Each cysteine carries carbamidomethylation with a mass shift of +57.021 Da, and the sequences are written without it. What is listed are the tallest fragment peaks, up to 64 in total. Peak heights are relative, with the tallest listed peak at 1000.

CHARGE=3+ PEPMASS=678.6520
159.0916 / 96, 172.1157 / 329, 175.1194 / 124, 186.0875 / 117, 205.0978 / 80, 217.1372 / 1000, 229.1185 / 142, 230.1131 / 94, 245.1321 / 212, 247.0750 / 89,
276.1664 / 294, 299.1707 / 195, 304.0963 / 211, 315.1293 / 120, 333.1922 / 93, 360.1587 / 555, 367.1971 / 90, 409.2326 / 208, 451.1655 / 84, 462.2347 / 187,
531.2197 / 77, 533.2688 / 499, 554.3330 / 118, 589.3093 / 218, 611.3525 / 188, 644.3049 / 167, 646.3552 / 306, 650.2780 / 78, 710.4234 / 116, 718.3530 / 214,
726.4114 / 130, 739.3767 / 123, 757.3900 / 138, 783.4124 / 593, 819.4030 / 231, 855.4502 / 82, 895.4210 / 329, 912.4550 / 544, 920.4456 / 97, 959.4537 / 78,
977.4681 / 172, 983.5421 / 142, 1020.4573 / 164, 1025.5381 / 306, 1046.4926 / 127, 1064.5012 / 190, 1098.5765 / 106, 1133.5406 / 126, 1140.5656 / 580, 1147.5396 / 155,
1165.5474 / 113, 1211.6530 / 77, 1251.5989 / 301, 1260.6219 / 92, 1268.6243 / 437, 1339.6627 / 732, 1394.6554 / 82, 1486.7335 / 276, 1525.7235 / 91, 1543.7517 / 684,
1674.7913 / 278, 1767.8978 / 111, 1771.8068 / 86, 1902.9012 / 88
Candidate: MLDMGFAQDIEHIAGETR
Conf.: confident
PTMs: none; Intensity explained: 64%; Bond coverage: 16 of 17; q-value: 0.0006; Neutral mass: 2032.934 Da; Order taken from the database: G15-E16
Marked peaks: y(1) = 175.1194; internal-GF = 205.0978; a(2) = 217.1372; internal-LD = 229.1185; b(2) = 245.1321; internal-DM = 247.0750; y(2) = 276.1664; internal-DMG = 304.0963; internal-AQD = 315.1293; b(3) = 360.1587; internal-DMGF = 451.1655; y(4) = 462.2347; y(5) = 533.2688; y(6) = 646.3552; y(7) = 783.4124; y(16)(2+) = 895.4210; y(8) = 912.4550; y(9) = 1025.5381; y(10) = 1140.5656; y(11)-17 = 1251.5989; y(11) = 1268.6243; y(12) = 1339.6627; y(13) = 1486.7335; y(14) = 1543.7517; y(15) = 1674.7913; y(16)-18 = 1771.8068; y(17) = 1902.9012

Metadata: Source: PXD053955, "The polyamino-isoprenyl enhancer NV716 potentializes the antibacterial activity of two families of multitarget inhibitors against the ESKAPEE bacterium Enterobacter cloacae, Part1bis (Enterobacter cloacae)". Sample source (organism): Enterobacter cloacae. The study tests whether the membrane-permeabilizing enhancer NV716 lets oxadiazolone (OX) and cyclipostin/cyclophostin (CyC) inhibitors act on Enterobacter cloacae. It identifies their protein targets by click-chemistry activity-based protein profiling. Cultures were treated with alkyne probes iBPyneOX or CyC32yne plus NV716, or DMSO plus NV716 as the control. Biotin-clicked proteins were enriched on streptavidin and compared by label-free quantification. Recorded for this sample: strain: ATCC 23355; material: cell lysate; extract: streptavidin enrichment of click-labelled proteins. The digestion used trypsin. For these measurements the instrument was Q Exactive Plus. Fragment m/z values are singly charged equivalents where a charge could be assigned, and as recorded otherwise.